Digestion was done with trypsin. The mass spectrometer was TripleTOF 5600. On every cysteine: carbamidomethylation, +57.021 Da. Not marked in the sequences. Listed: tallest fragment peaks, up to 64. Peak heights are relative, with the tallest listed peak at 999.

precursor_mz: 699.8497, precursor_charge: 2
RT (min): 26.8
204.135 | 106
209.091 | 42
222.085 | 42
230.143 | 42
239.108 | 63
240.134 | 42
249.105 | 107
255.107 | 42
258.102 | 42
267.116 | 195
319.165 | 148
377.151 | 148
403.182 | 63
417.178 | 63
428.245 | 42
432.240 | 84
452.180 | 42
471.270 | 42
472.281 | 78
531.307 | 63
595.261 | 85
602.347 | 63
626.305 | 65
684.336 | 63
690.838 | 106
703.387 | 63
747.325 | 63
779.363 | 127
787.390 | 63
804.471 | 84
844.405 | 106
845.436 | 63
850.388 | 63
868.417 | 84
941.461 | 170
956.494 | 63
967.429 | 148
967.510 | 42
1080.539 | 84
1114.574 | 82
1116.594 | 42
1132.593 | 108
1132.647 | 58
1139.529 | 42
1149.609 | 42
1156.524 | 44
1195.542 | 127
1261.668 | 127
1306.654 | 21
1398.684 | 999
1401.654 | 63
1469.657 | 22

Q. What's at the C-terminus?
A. Lysine, written K.

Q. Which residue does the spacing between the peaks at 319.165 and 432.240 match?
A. A difference of 113.075 is observed; it matches leucine or isoleucine (L/I), residue mass 113.084.

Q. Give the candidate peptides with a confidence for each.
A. HEQAETTAVLDGK
ID confidence: 99%

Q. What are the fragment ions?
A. 204.135 -> y2, 239.108 -> a2, 319.165 -> y3, 377.151 -> b3-H2O, 403.182 -> int(AETT), 432.240 -> y4, 531.307 -> y5, 602.347 -> y6, 690.838 -> prec-H2O^2+, 703.387 -> y7, 967.429 -> b9, 1080.539 -> b10, 1114.574 -> y11-H2O, 1132.593 -> y11, 1195.542 -> b11

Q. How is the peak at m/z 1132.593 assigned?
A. The signal at m/z 1132.593 corresponds to y11, namely the last 11 residues (QAETTAVLDGK), charge 1+.